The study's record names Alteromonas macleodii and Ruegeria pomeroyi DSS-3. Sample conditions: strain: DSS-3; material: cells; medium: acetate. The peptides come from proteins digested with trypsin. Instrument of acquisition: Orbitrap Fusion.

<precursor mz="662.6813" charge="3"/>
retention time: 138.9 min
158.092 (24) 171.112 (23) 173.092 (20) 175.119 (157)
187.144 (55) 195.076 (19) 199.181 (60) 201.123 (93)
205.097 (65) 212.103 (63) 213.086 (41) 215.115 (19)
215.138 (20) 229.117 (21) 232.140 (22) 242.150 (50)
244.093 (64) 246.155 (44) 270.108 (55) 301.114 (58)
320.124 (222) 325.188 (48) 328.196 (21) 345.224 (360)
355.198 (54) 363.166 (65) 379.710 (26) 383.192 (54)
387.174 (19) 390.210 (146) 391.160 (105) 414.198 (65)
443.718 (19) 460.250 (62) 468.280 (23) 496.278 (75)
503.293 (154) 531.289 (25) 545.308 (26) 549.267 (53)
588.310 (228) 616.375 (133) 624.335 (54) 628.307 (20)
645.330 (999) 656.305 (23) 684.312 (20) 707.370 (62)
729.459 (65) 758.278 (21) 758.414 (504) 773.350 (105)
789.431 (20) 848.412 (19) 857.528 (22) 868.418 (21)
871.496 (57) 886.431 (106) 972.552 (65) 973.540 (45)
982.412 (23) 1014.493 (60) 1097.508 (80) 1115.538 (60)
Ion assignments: y1 +R = 175.12; y2 +G = 232.14; y3 +L = 345.22; y4 +D = 460.25; y5 +A = 531.29; y6 +G = 588.31; y7 +G = 645.33; y8 +I = 758.41; y8(2+) = 379.71; y9 +L = 871.50; y10 +T = 972.55; b2 +FG = 205.10; b3 +D = 320.12; b4 +A = 391.16; b8 = 773.35; b9 +L = 886.43; b10 +Q = 1014.49; b11 +T = 1115.54; y1-NH3 = 158.09; y2-NH3 = 215.12; y3-NH3 = 328.20; y7-NH3 = 628.31; y16-H2O(2+) = 789.43; b9-H2O = 868.42; a4 = 363.17; internal GL = 171.11; internal TL-CO = 187.14; internal DL-CO = 201.12; internal PD = 213.09; internal TL = 215.14; internal DL = 229.12; internal LQ = 242.15; internal GDA = 244.09; internal PDG = 270.11; internal GGAD = 301.11; internal PDGL = 383.19; internal PDGLL = 496.28; internal PDGLLQ = 624.34
Rank 1: FGDAPDGLLQTLIGGADLGR 99%
Modified residues: none
Formula: C87H140N24O29
Intensity explained: 75%
Bond coverage: 15 of 19
From protein: aldehyde dehydrogenase (NAD(+)) (aasadh, Q5LX23)
Protein positions: 202-221